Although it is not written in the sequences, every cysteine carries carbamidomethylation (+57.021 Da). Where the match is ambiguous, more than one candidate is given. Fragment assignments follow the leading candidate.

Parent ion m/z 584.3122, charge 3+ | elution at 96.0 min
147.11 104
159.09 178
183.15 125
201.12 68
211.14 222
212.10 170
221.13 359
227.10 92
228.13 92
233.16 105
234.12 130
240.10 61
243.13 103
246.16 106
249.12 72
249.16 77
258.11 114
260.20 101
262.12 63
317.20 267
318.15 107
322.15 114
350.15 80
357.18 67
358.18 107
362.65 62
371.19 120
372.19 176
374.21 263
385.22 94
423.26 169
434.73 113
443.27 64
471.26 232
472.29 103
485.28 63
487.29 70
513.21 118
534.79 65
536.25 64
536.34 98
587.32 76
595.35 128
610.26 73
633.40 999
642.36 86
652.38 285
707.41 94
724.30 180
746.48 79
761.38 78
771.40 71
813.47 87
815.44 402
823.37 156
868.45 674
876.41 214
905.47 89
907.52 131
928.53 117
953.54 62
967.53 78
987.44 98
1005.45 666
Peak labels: 147.11 [y1] | 260.20 [y2] | 423.26 [y3] | 536.34 [y4] | 633.40 [y5] | 317.20 [y5^2+] | 746.48 [y6] | 761.38 [b6] | 876.41 [b7] | 1005.45 [b8] | 372.19 [b6-H2O^2+] | 987.44 [b8-H2O] | 374.21 [PLY internal] | 487.29 [IPLY internal]
Top candidate: KLFQEDDEIPLYLK (prob. 99%)
Mods: none | Chemical formula: C82H127N17O25 | Calculated monoisotopic mass: 1749.9189 Da | Mass error: -2.4 ppm | Protein: Cytochrome c oxidase subunit 7A2, mitochondrial (COX7A2, P14406) | Order not fixed by the main ion series: K1-D6

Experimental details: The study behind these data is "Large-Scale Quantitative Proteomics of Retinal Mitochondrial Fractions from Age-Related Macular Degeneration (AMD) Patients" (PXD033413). The sample was obtained from Homo sapiens. Sample conditions: material: retinal pigment epithelium, organelle-enriched fraction; clinical group: no AMD (Minnesota Grading System stage 1). Protease for the digest: trypsin. Instrument = Orbitrap Fusion Lumos.